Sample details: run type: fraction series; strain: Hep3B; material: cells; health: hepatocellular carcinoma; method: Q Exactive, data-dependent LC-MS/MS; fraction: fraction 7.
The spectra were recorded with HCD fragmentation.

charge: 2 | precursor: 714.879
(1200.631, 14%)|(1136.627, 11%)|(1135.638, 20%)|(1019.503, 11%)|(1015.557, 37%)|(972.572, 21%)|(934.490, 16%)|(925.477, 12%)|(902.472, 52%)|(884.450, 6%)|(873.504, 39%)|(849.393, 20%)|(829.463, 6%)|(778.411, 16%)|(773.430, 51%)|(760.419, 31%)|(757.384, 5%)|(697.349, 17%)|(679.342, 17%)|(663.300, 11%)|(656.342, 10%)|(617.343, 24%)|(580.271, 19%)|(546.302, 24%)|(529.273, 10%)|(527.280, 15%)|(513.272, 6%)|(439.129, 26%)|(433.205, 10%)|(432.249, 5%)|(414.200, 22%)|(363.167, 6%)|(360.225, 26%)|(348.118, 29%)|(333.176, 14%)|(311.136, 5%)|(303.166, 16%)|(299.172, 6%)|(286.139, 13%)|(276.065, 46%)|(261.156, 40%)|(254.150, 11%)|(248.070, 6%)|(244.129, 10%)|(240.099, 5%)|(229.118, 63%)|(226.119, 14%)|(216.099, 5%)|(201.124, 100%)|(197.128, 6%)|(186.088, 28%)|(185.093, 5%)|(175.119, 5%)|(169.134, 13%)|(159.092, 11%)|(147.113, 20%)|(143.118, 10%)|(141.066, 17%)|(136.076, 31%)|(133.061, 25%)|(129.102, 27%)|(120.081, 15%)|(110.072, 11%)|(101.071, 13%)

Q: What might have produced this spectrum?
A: DLGQLEGVAWVNK - 99%

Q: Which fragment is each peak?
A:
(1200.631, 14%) y_11|(1136.627, 11%) n/a|(1135.638, 20%) n/a|(1019.503, 11%) n/a|(1015.557, 37%) y_9|(972.572, 21%) n/a|(934.490, 16%) n/a|(925.477, 12%) n/a|(902.472, 52%) y_8|(884.450, 6%) n/a|(873.504, 39%) n/a|(849.393, 20%) n/a|(829.463, 6%) n/a|(778.411, 16%) n/a|(773.430, 51%) y_7|(760.419, 31%) n/a|(757.384, 5%) n/a|(697.349, 17%) n/a|(679.342, 17%) n/a|(663.300, 11%) n/a|(656.342, 10%) n/a|(617.343, 24%) y_5|(580.271, 19%) n/a|(546.302, 24%) y_4|(529.273, 10%) y_4-NH3|(527.280, 15%) b_5|(513.272, 6%) n/a|(439.129, 26%) n/a|(433.205, 10%) n/a|(432.249, 5%) n/a|(414.200, 22%) b_4|(363.167, 6%) n/a|(360.225, 26%) y_3|(348.118, 29%) n/a|(333.176, 14%) n/a|(311.136, 5%) n/a|(303.166, 16%) n/a|(299.172, 6%) int LGQ|(286.139, 13%) b_3|(276.065, 46%) n/a|(261.156, 40%) y_2|(254.150, 11%) n/a|(248.070, 6%) n/a|(244.129, 10%) y_2-NH3|(240.099, 5%) n/a|(229.118, 63%) b_2|(226.119, 14%) n/a|(216.099, 5%) n/a|(201.124, 100%) a_2|(197.128, 6%) n/a|(186.088, 28%) int GQ|(185.093, 5%) n/a|(175.119, 5%) n/a|(169.134, 13%) n/a|(159.092, 11%) Imm-W|(147.113, 20%) y_1|(143.118, 10%) n/a|(141.066, 17%) n/a|(136.076, 31%) n/a|(133.061, 25%) n/a|(129.102, 27%) y_1-H2O|(120.081, 15%) n/a|(110.072, 11%) n/a|(101.071, 13%) Imm-Q

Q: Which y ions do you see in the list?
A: y1, y2, y3, y4, y5, y7, y8, y9 and y11.

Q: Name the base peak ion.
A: The ion at m/z 201.124 is a_2, corresponding to the first 2 residues (DL), charge 1+, minus CO.